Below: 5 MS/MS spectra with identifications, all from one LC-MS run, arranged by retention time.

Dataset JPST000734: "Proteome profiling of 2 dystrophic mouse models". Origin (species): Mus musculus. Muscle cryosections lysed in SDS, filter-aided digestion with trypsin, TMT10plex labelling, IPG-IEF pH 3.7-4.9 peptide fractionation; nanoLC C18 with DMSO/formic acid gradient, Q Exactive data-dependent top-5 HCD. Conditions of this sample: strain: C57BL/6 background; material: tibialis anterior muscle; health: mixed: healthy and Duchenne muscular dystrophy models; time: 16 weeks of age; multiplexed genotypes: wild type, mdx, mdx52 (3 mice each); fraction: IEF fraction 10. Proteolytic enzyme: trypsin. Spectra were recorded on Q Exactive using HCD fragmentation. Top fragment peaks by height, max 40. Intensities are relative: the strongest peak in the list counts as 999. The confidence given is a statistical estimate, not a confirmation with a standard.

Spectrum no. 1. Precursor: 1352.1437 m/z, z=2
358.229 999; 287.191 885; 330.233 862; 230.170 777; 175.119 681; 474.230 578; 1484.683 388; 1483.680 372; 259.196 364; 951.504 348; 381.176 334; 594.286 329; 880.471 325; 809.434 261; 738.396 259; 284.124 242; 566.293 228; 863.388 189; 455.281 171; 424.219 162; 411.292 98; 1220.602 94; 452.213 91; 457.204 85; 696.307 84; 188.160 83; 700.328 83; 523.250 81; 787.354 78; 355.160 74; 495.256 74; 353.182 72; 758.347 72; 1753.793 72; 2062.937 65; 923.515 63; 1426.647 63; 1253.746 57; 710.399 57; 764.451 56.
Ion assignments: 175.119 = y1, 474.230 = y4, 700.328 = y6, 787.354 = y7, 1426.647 = y16, 1483.680 = y17, 287.191 = b1, 358.229 = b2, 455.281 = b3, 738.396 = b6, 809.434 = b7, 880.471 = b8, 951.504 = b9, 1220.602 = b12, 457.204 = y4-NH3, 259.196 = a1, 330.233 = a2, 710.399 = a6, 923.515 = a9, 284.124 = int PGE, 355.160 = int PGEA, 381.176 = int PPGE, 452.213 = int PPGEA, 523.250 = int PPGEAA, 230.170 = whole tag, 1484.683 = y17 isotope
Proposed peptide: [TMT6plex]-GAPPGEAAAPGDGPGGGGSGGLSPEPSDR
How sure: probable
Elemental formula: C109[13C]4H176N33[15N]O43
Theoretical neutral mass: 2702.2735 Da
Error: -0.2 ppm
Bond coverage: 13 of 28
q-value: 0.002

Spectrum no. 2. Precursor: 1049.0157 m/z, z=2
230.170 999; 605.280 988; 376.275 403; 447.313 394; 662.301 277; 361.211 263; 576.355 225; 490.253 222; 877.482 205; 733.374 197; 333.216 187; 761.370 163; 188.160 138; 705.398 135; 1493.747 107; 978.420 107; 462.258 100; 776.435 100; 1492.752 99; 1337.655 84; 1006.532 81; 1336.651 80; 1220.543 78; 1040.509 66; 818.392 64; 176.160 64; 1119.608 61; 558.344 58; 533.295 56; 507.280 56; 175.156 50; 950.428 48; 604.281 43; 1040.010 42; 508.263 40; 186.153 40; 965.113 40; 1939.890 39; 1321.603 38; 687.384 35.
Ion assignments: 376.275 = y1, 447.313 = y2, 576.355 = y3, 705.398 = y4, 776.435 = y5, 877.482 = y6, 1006.532 = y7, 1119.608 = y8, 1336.651 = y10, 1492.752 = y12, 361.211 = b1, 490.253 = b2, 605.280 = b3, 662.301 = b4, 761.370 = b5, 818.392 = b6, 978.420 = b7, 1220.543 = b9, 1321.603 = b10, 558.344 = y3-H2O, 687.384 = y4-H2O, 333.216 = a1, 462.258 = a2, 733.374 = a5, 950.428 = a7, 1040.010 = precursor-H2O 2+, 1040.509 = precursor-NH3 2+, 230.170 = whole tag, 1337.655 = y10 isotope, 1493.747 = y12 isotope
Proposed peptide: [TMT6plex]-MEDGVGC[Carbamidomethyl]LETAEEAK[TMT6plex]
How sure: secure
Elemental formula: C81[13C]8H147N19[15N]2O32S2
Theoretical neutral mass: 2096.0172 Da
Error: -0.1 ppm
Bond coverage: 14 of 14
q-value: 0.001

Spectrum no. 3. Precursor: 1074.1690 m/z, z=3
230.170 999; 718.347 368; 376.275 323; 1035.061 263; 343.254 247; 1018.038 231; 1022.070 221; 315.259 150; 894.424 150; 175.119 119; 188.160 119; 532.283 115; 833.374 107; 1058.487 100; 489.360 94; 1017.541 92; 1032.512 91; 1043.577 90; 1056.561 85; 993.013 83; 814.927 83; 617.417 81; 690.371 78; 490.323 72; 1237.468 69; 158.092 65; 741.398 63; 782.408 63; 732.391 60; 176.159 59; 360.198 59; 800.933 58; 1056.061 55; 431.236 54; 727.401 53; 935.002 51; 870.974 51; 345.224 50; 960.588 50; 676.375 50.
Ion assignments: 175.119 = y1, 360.198 = y4, 431.236 = y5, 532.283 = y6, 718.347 = y8, 833.374 = y9, 1237.468 = y12, 343.254 = b1, 490.323 = b2, 894.424 = b5, 690.371 = b7 2+, 870.974 = b10 2+, 935.002 = b11 2+, 158.092 = y1-NH3, 315.259 = a1, 230.170 = whole tag
Proposed peptide: [TMT6plex]-IFC[Carbamidomethyl]EDK[TMT6plex]QTFLQDC[Carbamidomethyl]EDDGETAAGGR
How sure: secure
Elemental formula: C129[13C]8H212N34[15N]2O49S2
Theoretical neutral mass: 3219.4854 Da
Error: -0.1 ppm
Bond coverage: 13 of 23
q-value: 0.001

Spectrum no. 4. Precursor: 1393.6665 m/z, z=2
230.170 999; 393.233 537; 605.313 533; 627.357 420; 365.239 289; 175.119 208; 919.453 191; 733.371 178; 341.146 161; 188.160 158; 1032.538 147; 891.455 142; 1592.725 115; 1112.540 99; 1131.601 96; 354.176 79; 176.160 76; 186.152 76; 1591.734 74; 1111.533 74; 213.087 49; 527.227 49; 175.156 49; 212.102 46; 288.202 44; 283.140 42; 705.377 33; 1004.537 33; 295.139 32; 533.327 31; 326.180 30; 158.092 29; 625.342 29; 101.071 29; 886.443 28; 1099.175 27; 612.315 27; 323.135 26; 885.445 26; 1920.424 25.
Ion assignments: 175.119 = y1, 627.357 = y7, 885.445 = y9, 1111.533 = y11, 393.233 = b1, 605.313 = b3, 733.371 = b4, 919.453 = b5, 1032.538 = b6, 1131.601 = b7, 158.092 = y1-NH3, 1591.734 = y17-CH4SO, 365.239 = a1, 705.377 = a4, 891.455 = a5, 1004.537 = a6, 212.102 = int PGG, 213.087 = int PD, 283.140 = int PGGA, 341.146 = int PDQ, 354.176 = int PGGAA, 527.227 = int PDQW, 101.071 = immonium Q, 230.170 = whole tag, 886.443 = y9 isotope, 1112.540 = y11 isotope, 1592.725 = y17-CH4SO isotope
Proposed peptide: [TMT6plex]-YPDQWIVPGGGM[Oxidation]EPEEEPGGAAVR
How sure: probable
Elemental formula: C120[13C]4H185N30[15N]O40S
Theoretical neutral mass: 2785.3220 Da
Error: -1.3 ppm
Bond coverage: 10 of 23
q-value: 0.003

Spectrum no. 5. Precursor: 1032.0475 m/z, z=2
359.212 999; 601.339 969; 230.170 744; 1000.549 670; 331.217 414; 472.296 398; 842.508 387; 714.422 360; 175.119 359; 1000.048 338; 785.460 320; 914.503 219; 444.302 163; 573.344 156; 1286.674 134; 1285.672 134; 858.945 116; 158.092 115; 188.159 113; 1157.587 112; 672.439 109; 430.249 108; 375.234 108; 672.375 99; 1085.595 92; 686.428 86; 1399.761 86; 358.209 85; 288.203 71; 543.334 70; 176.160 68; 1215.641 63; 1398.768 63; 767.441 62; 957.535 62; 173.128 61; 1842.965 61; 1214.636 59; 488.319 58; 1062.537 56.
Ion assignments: 175.119 = y1, 288.203 = y2, 375.234 = y3, 488.319 = y4, 672.439 = y6, 359.212 = b1, 472.296 = b2, 601.339 = b3, 714.422 = b4, 785.460 = b5, 914.503 = b6, 1157.587 = b8, 158.092 = y1-NH3, 358.209 = y3-NH3, 842.508 = y8-CH4SO, 957.535 = y9-CH4SO, 1085.595 = y10-CH4SO, 1214.636 = y11-CH4SO, 1285.672 = y12-CH4SO, 331.217 = a1, 444.302 = a2, 573.344 = a3, 686.428 = a4, 1000.048 = precursor-CH4SO 2+, 230.170 = whole tag, 1000.549 = precursor-CH4SO 2+ isotope, 1215.641 = y11-CH4SO isotope, 1286.674 = y12-CH4SO isotope
Proposed peptide: [TMT6plex]-EIEIAEQDM[Oxidation]SALISLR
How sure: secure
Elemental formula: C85[13C]4H152N21[15N]O31S
Theoretical neutral mass: 2062.0819 Da
Error: -0.7 ppm
Bond coverage: 12 of 15
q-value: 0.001